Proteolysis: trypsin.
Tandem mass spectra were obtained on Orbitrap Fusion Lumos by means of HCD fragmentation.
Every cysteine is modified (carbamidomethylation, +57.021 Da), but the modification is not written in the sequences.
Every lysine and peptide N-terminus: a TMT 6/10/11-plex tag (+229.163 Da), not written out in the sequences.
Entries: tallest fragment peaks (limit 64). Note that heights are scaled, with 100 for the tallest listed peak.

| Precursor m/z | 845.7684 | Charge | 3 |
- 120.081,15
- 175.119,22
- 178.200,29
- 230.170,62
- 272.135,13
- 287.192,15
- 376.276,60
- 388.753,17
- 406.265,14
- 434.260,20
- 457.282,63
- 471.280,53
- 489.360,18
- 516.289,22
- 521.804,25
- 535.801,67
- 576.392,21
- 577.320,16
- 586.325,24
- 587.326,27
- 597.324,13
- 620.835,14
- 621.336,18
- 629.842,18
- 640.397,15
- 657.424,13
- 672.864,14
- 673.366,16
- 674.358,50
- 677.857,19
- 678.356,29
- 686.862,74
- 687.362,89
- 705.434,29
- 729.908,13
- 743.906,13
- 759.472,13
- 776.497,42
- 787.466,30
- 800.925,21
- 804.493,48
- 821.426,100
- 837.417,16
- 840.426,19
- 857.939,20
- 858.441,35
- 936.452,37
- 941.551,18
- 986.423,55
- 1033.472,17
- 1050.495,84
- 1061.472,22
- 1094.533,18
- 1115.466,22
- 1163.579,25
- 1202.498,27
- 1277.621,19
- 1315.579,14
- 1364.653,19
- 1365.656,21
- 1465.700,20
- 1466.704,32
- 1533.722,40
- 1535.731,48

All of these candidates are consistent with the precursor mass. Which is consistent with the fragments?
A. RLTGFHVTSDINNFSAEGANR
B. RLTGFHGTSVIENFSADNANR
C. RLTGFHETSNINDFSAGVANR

Pick C, RLTGFHETSNINDFSAGVANR. Per candidate, the matched b and y ions number 5 for A, 5 for B and 20 for C.

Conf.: 0.99
Explained peaks:
120.081: Imm-F
175.119: y1
230.170: whole tag
272.135: y2-NH3
471.280: b6++
516.289: y5
535.801: b7++
577.320: b8-H2O++
586.325: b8++
587.326: y6
620.835: b9-H2O++
621.336: b9-H2O++ isotope
629.842: b9++
640.397: b4-NH3
657.424: b4
674.358: y7
677.857: b10-H2O++
678.356: b10-H2O++ isotope
686.862: b10++
687.362: b10++ isotope
776.497: a5
787.466: b5-NH3
804.493: b5
821.426: y8
857.939: b13++
858.441: b13++ isotope
936.452: y9
941.551: b6
1033.472: y10-NH3
1050.495: y10
1163.579: y11
1277.621: y12
1364.653: y13
1365.656: y13 isotope
1465.700: y14
1466.704: y14 isotope
Another precursor seems to contribute: GFYCNDESIK, 2+, precursor 845.93. Ions: y1 376.276, b2 434.260, y2 489.360, y3 576.392, b3 597.324, y4 705.434, b6 986.423, y7 1094.533, b7 1115.466, b8 1202.498, b9 1315.579